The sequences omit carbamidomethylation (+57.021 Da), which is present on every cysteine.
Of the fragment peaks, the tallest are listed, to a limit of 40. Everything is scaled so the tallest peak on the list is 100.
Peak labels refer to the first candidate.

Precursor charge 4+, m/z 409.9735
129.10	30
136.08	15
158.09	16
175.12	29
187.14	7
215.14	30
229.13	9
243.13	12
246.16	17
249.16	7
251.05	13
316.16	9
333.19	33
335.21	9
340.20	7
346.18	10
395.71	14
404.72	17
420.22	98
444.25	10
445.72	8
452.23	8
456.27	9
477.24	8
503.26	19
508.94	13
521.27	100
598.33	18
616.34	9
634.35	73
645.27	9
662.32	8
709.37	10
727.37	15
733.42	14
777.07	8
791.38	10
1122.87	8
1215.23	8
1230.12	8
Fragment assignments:
- 158.09: y1-NH3
- 175.12: y1
- 215.14: a2
- 229.13: y2-NH3
- 243.13: b2
- 246.16: y2
- 316.16: y3-NH3
- 333.19: y3
- 420.22: y4
- 503.26: y5-H2O
- 521.27: y5
- 616.34: y6-H2O
- 634.35: y6
- 733.42: y7
Assignment: IETM[+15.9949]REKVLTSSAR
Estimated confidence: 0.99
Theoretical neutral mass: 1635.8614 Da
Matched intensity: 62%
Cleavages seen: 8 of 13
Source protein: Albumin (ALB, A0A140T897)
Precursor neutral mass: 1635.865 Da

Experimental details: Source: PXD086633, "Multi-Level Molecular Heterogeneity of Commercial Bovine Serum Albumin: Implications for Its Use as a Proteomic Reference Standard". Sample: Bos taurus. Sample details: material: commercial serum albumin preparation; commercial source: Merck-Sigma; extract: reduced, carbamidomethylated, trypsin digest. Enzyme used for proteolysis: trypsin. Spectra were recorded on Q Exactive using HCD fragmentation.